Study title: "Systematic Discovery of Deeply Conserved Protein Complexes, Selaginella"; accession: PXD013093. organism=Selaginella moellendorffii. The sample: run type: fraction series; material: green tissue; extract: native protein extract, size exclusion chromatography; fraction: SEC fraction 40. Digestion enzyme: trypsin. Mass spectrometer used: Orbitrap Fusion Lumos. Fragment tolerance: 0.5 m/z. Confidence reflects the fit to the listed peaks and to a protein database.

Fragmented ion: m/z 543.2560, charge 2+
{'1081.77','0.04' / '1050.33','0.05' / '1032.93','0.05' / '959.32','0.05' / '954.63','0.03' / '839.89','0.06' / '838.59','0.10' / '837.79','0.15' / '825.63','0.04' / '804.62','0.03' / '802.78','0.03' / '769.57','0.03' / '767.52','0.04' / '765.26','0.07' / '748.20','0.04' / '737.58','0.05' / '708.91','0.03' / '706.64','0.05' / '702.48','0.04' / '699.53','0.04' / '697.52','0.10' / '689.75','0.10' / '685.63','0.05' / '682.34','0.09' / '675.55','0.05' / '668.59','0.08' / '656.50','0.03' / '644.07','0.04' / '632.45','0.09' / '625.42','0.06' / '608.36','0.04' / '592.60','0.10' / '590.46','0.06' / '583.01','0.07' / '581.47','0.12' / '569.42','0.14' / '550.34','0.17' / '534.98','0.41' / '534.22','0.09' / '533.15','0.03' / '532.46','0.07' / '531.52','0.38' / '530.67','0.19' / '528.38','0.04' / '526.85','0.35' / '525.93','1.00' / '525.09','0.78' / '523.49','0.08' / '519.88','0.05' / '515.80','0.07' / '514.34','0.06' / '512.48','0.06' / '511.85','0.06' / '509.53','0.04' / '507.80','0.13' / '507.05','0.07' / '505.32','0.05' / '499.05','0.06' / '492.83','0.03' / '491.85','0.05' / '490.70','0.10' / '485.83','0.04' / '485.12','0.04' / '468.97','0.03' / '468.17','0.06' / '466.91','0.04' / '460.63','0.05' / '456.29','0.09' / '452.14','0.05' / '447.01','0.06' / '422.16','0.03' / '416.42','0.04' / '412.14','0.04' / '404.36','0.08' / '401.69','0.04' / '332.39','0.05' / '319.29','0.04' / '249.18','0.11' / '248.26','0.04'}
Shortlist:
1) TM[Oxidation]QQYVGSR (confidence 0.90)
Molecular formula: C44H72N14O16S | Explained intensity: 9% | Bonds covered: 4 of 8 | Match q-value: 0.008 | Precursor neutral mass: 1084.497 Da | Residues whose order the peaks leave open: T1-M2, G7-R9
Explained peaks: y7 = 837.79; y5 = 581.47; b2 = 249.18; parent-H2O²⁺ = 534.22; b5 = 668.59; b4 = 505.32; y3 = 319.29; b6 = 767.52